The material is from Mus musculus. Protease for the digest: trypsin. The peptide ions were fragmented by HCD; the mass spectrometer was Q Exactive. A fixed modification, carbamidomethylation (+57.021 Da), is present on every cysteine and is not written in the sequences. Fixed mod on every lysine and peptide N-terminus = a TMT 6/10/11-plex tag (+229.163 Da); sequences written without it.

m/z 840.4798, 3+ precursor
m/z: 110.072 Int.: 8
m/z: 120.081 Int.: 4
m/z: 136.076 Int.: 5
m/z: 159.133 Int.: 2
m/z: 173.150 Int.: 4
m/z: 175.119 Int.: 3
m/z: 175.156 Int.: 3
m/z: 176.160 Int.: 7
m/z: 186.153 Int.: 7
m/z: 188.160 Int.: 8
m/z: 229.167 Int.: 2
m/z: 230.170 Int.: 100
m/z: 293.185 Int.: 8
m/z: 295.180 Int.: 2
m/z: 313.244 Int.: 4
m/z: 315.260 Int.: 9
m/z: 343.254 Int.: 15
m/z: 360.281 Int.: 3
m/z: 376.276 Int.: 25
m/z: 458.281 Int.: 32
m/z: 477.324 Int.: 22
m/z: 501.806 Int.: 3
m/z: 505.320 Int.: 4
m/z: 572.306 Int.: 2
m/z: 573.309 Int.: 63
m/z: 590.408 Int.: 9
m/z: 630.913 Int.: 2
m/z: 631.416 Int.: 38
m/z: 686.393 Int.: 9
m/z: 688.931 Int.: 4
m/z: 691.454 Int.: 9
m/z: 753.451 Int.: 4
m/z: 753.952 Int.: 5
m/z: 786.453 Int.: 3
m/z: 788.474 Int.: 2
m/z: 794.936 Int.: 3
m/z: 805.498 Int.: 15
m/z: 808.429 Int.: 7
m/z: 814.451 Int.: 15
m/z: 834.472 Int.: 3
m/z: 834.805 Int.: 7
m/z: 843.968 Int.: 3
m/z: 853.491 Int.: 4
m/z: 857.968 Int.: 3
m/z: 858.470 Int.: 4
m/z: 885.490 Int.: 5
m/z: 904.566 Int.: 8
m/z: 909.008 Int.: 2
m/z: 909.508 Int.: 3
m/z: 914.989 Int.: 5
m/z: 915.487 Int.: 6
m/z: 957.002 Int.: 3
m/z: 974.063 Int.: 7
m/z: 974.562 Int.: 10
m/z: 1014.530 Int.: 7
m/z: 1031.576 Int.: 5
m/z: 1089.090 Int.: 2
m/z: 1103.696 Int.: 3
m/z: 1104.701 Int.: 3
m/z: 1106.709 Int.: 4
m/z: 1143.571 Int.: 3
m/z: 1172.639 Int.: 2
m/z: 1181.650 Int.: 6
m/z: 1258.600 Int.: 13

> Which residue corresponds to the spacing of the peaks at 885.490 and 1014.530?
The gap comes to 129.040. The residue that fits is glutamate (E), residue mass 129.043.

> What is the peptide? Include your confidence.
LDDLQAEEDKVNTLTK
Probability correct: 99%

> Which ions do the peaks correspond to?
230.170 → tag ion
573.309 → b3
631.416 → y7^2
458.281 → b2
376.276 → y1
477.324 → y2
805.498 → y5
814.451 → b5
343.254 → b1
1258.600 → b9
974.562 → y13^2+i
686.393 → b4
315.260 → a1
590.408 → y3
691.454 → y4
904.566 → y6
834.805 → precursor-NH3^3
974.063 → y13^2
1014.530 → b7
808.429 → b10^2
915.487 → b12^2+i
885.490 → b6
753.952 → y9^2+i
1031.576 → y14^2
914.989 → b12^2
688.931 → y8^2
853.491 → y11^2
858.470 → b11^2+i
753.451 → y9^2
786.453 → a5
909.508 → y12-NH3^2+i
834.472 → precursor-H2O^3
857.968 → b11^2
1143.571 → b8
957.002 → b13-NH3^2
788.474 → y5-NH3
1089.090 → y15^2
909.008 → y12-NH3^2

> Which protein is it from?
Myosin-2 (Myh2, G3UW82), residues 1014 to 1029 (shared; other genes: 5).

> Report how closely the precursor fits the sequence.
Calc. m/z 840.4772, error +3.0 ppm.

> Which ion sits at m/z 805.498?
m/z 805.498 is due to y5, that is, the last 5 residues (NTLTK), charge 1+.